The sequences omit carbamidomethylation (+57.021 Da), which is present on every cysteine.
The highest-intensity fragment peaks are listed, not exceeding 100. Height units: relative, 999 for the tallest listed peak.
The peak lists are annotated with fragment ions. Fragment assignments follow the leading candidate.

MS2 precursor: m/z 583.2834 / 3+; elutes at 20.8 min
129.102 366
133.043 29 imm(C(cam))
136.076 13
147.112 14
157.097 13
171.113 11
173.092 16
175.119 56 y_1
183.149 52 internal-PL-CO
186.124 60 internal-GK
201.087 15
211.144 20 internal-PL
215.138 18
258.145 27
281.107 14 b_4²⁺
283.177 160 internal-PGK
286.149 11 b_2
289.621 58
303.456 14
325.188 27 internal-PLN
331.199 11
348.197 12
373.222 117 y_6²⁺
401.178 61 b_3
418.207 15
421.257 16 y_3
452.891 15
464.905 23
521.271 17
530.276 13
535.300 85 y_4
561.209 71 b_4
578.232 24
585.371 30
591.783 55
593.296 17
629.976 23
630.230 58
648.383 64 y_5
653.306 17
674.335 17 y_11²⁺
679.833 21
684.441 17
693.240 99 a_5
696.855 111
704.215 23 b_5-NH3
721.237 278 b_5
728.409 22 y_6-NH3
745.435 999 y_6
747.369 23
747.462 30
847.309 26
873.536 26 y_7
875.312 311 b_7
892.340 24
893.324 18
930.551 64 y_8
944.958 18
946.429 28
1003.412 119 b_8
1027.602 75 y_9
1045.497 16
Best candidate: REDCCPGKPLNVFR
Conf.: almost certain, 99%
Formula: C73H118N24O22S2 | Matched intensity: 70% | Backbone bonds with an ion: 11 of 13 | Protein match: Leucine--tRNA ligase, cytoplasmic (LARS1, Q9P2J5) | Position in protein: 1049-1062 | Protein's organism: Homo sapiens | Observed mass: 1746.828 Da | Stretches of unproven order: R1-E2, V12-F13

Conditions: Species sampled: Homo sapiens. Experimental condition: run type: fraction series; strain: Hep3B; material: cells; health: hepatocellular carcinoma; method: Q Exactive, data-dependent LC-MS/MS; fraction: fraction 7. Fragmentation type: HCD.